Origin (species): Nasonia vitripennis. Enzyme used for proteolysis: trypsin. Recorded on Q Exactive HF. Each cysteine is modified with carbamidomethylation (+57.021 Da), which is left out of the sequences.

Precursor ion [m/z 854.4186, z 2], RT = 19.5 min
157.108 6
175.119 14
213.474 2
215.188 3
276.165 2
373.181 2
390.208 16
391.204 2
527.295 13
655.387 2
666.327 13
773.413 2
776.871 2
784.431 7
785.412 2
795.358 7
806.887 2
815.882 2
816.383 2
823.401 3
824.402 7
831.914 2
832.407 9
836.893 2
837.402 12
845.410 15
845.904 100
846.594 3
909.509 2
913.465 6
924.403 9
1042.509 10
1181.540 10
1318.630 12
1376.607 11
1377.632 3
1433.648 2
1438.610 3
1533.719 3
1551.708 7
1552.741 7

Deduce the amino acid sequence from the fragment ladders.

Precursor m/z 854.4186, charge 2+, neutral mass 1706.823 Da.

Start at 19.018 (water plus a proton) and follow the y series from the C-terminus:
y1 175.119: +156.101 = R
y2 276.165: +101.046 = T
y3 390.208: +114.043 = N
y5 666.327: +276.119 = a gap that may be E + F (this step gives no order)
y6 795.358: +129.031 = E
y7 924.403: +129.045 = E
y9 1181.540: +257.137 = a gap that may be E + K, or R + T (this step gives no order)
y 1551.708: +370.168 = residues left unassigned
From the last y ion up to MH+: 156.12 = R

b ladder from the N-terminus, baseline proton = 1.007:
b 527.295: +526.288 = residues left unassigned
b 655.387: +128.092 = K
b 784.431: +129.044 = E
b 913.465: +129.034 = E
b 1042.509: +129.044 = E
b 1318.630: +276.121 = a gap that may be E + F (this step gives no order)
b 1533.719: +215.089 = a gap that may be N + T, or Q + S (this step gives no order)
MH+ less water exceeds the last b ion by 156.10, corresponding to R

What the steps support is R[370.168]KEEE[276.121]NTR; they leave the rest open.

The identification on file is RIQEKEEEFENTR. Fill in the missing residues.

Gap 370.168 -> IQE (370.185)
Gap 276.121 -> FE (276.111)
Total: 1706.822 Da calculated, 1706.823 Da from the precursor.

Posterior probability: 99%
Marked peaks:
ion	m/z
y1-H2O	157.108
y1	175.119
y2	276.165
y3-NH3	373.181
y3	390.208
b4	527.295
b5	655.387
y5	666.327
b6	784.431
y6	795.358
p-H2O²⁺	845.410
p-NH3²⁺	845.904
b7	913.465
y7	924.403
b8	1042.509
y9	1181.540
b10	1318.630
b12	1533.719
y12	1551.708